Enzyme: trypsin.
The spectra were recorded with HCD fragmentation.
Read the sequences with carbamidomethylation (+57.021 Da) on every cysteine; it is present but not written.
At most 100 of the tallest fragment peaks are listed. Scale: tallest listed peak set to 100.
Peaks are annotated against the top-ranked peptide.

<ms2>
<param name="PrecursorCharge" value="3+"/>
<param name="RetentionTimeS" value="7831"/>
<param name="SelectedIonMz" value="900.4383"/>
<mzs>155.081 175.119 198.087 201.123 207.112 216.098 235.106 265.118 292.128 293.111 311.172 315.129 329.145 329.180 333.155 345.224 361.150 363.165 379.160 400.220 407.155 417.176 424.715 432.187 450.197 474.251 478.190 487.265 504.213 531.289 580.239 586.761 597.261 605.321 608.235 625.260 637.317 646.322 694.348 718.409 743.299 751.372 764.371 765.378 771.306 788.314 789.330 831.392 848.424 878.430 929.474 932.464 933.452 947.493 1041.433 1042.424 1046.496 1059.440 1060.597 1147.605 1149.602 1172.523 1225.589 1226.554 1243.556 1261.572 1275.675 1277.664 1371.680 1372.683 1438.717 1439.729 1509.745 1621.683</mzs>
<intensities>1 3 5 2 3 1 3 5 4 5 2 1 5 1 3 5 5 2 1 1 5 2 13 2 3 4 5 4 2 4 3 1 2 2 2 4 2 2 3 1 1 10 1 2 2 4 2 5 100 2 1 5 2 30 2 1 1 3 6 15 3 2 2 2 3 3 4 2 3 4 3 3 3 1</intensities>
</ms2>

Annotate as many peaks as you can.
155.081: internal PG
175.119: y1
198.087: internal QS-H2O
201.123: internal SI
207.112: internal AY-CO
216.098: internal QS
235.106: internal AY
265.118: a2
292.128: internal YQ
293.111: b2
311.172: internal QSI-H2O
315.129: internal ENA
329.180: internal QSI
333.155: internal NAF
345.224: y3
363.165: internal AYQ
379.160: a3
407.155: b3
424.715: y8++
450.197: a4
474.251: y9++
478.190: b4
531.289: y5
608.235: b5-NH3
625.260: b5
694.348: y6
751.372: y7
771.306: b6-NH3
788.314: b6
831.392: y8-NH3
848.424: y8
929.474: y9-H2O
947.493: y9
1059.440: b9-H2O
1147.605: y11
1172.523: b10-H2O
1243.556: b11-H2O
1261.572: b11
1275.675: y12
1438.717: y13
1439.729: y13 isotope
1509.745: y14

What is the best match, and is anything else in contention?
YENAFYSTTIAYQSIVPGYGEGLR
Confidence: 0.99

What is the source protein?
Porin (Bd0425, Q6MQN6, Bdellovibrio bacteriovorus), residues 133 to 156.

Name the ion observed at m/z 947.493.
The peak at m/z 947.493 comes from y9, that is, the last 9 residues (VPGYGEGLR), charge 1+.

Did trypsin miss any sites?
Missed cleavages: none.

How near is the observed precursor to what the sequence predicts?
Theoretical m/z = 900.4378, thus error = +0.6 ppm.